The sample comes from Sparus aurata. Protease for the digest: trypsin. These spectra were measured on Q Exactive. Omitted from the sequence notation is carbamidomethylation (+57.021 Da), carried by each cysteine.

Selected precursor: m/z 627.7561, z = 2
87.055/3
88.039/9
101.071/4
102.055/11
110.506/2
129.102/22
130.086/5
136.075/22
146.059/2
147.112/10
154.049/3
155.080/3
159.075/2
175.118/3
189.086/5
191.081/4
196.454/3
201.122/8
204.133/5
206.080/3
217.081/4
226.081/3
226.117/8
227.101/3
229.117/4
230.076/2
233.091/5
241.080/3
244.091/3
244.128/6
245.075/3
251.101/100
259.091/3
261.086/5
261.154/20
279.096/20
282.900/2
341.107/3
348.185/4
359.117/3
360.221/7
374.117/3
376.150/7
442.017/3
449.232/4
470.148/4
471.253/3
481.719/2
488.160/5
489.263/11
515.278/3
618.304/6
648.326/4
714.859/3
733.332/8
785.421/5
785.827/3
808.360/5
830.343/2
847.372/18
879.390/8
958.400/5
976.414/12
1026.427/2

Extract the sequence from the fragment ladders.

The uncharged mass of the precursor at m/z 627.7561 (2+) is 1253.498 Da.

From the C-terminus, the y series, with water plus one proton (19.018) as its origin:
y1 147.112: +128.094 = K
y2 261.154: +114.042 = N
y3 360.221: +99.067 = V
y4 489.263: +129.042 = E
y5 618.304: +129.041 = E
y6 733.332: +115.028 = D
y7 847.372: +114.040 = N
y8 976.414: +129.042 = E
The last y ion falls 278.09 short of MH+, which corresponds to a gap (could be D + Y, or F + M, or M + M(+15.99), in either order)

That gives [278.09]ENDEEVNK; these steps do not settle the rest.

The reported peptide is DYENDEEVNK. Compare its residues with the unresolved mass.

DY accounts for the 278.09 gap (calc. 278.090).
Peptide mass: 1253.505 Da (calculated).

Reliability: good
Fragment matches: 87.06: Imm-N, 88.04: a1, 102.06: Imm-E, 129.10: y1-H2O, 130.09: y1-NH3, 136.08: Imm-Y, 147.11: y1, 201.12: int EV-CO, 217.08: int DE-CO, 226.08: int EN-H2O, 229.12: int EV, 230.08: int ND, 241.08: int EE-H2O, 244.09: int EN, 244.13: y2-NH3, 245.08: int DE, 251.10: a2, 259.09: int EE, 261.09: b2-H2O, 261.15: y2, 279.10: b2, 341.11: int END-H2O, 359.12: int END, 360.22: y3, 374.12: int DEE, 471.25: y4-H2O, 488.16: int ENDE, 489.26: y4, 618.30: y5, 733.33: y6, 830.34: y7-NH3, 847.37: y7, 958.40: y8-H2O, 976.41: y8